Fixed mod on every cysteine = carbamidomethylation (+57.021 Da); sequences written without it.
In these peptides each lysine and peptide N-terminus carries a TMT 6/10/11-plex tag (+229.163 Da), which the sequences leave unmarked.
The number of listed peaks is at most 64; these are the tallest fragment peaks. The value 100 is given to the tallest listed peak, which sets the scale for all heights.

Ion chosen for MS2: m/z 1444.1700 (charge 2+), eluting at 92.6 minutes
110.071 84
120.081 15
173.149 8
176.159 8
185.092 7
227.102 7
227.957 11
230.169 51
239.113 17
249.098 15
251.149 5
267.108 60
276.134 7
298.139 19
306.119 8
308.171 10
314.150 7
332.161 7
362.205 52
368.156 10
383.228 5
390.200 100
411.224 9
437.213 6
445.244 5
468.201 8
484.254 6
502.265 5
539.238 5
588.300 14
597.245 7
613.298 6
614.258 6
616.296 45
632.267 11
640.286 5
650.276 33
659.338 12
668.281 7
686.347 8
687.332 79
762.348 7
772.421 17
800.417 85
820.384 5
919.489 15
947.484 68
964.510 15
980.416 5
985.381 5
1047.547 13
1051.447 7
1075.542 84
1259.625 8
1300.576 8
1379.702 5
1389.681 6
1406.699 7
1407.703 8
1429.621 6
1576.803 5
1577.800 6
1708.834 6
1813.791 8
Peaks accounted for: 650.276 = y5, 820.384 = y7, 980.416 = y8, 1051.447 = y9, 390.200 = b1, 616.296 = b3, 687.332 = b4, 800.417 = b5, 947.484 = b6, 1075.542 = b7, 1259.625 = b9, 1406.699 = b10, 1576.803 = b12, 632.267 = y5-H2O, 1389.681 = b10-NH3, 362.205 = a1, 588.300 = a3, 659.338 = a4, 772.421 = a5, 919.489 = a6, 1047.547 = a7, 185.092 = internal-PS, 227.102 = internal-PE, 239.113 = internal-HE-CO, 249.098 = internal-HE-H2O, 251.149 = internal-IH, 267.108 = internal-HE, 276.134 = internal-FQ, 298.139 = internal-PEA, 308.171 = internal-GIH, 314.150 = internal-PSF-H2O, 332.161 = internal-PSF, 368.156 = internal-HET, 411.224 = internal-PEAL, 437.213 = internal-GIHE, 445.244 = internal-PSFL, 468.201 = internal-CGIH, 502.265 = internal-PSFLG, 686.347 = internal-PEALFQ, 110.071 = immonium H, 120.081 = immonium F, 230.169 = cleaved tag, 1407.703 = b10 M+1, 1577.800 = b12 M+1
Putative peptide: CPEALFQPSFLGMEACGIHETTY
Confidence in the match: very high, 99%
Modified residues: only the fixed ones
Chemical formula: C125[13C]4H192N29[15N]O39S3
Theoretical neutral mass: 2886.3230 Da
Mass error: +0.9 ppm
Share of listed intensity explained: 88%
Organism: Drosophila melanogaster
Measured neutral mass: 2886.325 Da
Termini: one end was not made by the enzyme
Order not shown by the fragments: P2-E3, P8-S9, L11-G12, M13-E14, G17-I18, H19-Y23

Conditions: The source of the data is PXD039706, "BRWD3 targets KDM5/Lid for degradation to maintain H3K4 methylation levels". Taxonomy: Drosophila melanogaster. Sample conditions: material: embryos; time: 18-24 h after egg laying; extract: anti-HA immunoprecipitation; mixed conditions: BRWD3-HA IP and Oregon-R control IP, 3 replicates each. Peptides were produced with trypsin as the protease. Fragmentation by HCD; spectra measured on Orbitrap Fusion.